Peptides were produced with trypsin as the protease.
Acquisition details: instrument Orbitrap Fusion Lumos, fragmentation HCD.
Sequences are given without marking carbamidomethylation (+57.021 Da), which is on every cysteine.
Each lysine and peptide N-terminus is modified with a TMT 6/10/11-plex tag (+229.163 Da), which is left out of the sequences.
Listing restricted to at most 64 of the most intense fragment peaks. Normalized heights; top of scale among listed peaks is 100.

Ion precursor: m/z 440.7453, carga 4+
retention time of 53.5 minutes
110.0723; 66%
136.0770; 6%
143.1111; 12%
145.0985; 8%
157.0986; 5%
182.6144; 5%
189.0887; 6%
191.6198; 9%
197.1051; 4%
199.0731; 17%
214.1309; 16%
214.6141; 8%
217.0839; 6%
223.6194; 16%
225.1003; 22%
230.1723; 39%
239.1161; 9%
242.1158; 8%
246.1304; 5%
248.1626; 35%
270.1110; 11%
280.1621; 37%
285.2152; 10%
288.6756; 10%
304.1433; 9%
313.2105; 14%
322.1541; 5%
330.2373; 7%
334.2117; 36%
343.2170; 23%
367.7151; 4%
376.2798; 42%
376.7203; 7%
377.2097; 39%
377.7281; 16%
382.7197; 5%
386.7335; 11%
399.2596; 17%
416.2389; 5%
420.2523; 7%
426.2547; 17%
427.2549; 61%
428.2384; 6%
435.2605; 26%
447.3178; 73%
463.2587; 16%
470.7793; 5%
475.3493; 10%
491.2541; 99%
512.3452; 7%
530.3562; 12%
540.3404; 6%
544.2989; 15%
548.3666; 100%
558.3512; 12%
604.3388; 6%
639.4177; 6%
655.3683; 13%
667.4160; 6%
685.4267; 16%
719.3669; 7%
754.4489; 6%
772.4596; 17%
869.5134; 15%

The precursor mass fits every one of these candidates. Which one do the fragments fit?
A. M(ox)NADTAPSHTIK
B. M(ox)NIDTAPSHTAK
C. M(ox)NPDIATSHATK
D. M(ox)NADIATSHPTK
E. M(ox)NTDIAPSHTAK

B - M(ox)NIDTAPSHTAK. b and y ions matched in the spectrum: 3 for A, 14 for B, 8 for C, 3 for D and 12 for E.

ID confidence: 99%
Identified fragments:
ion	m/z
H immonium	110.0723
DT-28 internal	189.0887
SH-28 internal	197.1051
DT-18 internal	199.0731
DT internal	217.0839
SH internal	225.1003
whole tag	230.1723
HT internal	239.1161
PSH-18 internal	304.1433
PSH internal	322.1541
y4-18(2+)	334.2117
y4(2+)	343.2170
y1	376.2798
b1	377.2097
y5-18(2+)	377.7281
y5(2+)	386.7335
y6-18(2+)	426.2547
b2-64	427.2549
y6(2+)	435.2605
y2	447.3178
a2	463.2587
y7(2+)	470.7793
b2	491.2541
y3-18	530.3562
b3-64	540.3404
y3	548.3666
b3	604.3388
b4-64	655.3683
y4-18	667.4160
y4	685.4267
b4	719.3669
y5-18	754.4489
y5	772.4596
y6	869.5134